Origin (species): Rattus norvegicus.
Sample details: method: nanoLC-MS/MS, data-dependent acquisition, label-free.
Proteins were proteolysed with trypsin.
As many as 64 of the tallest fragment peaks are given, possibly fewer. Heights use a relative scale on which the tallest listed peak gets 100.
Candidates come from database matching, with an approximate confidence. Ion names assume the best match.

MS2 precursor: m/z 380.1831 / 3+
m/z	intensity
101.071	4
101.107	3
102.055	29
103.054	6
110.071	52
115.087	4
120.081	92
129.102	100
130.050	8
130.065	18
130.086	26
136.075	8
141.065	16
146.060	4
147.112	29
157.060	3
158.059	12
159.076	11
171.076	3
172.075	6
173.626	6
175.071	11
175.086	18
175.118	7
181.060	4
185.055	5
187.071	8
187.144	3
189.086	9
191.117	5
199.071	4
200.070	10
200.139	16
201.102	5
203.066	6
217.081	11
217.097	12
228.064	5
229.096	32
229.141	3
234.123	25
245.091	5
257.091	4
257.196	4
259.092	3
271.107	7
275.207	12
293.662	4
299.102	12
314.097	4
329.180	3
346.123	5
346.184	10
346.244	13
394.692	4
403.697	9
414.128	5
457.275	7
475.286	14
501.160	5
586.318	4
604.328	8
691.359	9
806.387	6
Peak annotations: imm(K) at 101.11 | imm(E) at 102.06 | imm(F) at 120.08 | y1-H2O at 129.10 | y1-NH3 at 130.09 | y1 at 147.11 | y3²⁺ at 173.63 | y4-H2O²⁺ at 229.14 | a2 at 234.12 | b2-NH3 at 245.09 | y2-H2O at 257.20 | y2 at 275.21 | y5-H2O²⁺ at 293.66 | internal EAK at 329.18 | internal SEE at 346.12 | y6²⁺ at 346.18 | y3 at 346.24 | y7-H2O²⁺ at 394.69 | y7²⁺ at 403.70 | y4-H2O at 457.28 | y4 at 475.29 | y5-H2O at 586.32 | y5 at 604.33 | y6 at 691.36 | y7 at 806.39
Candidate: NFADSEEAKK (0.99)
Modifications: none
Chemical formula: C48H75N13O19
Calculated mass: 1137.5302 Da
Bond coverage: 7 of 9
Observed mass: 1137.527 Da
Termini: one end was not made by the enzyme
Order not shown by the fragments: N1-A3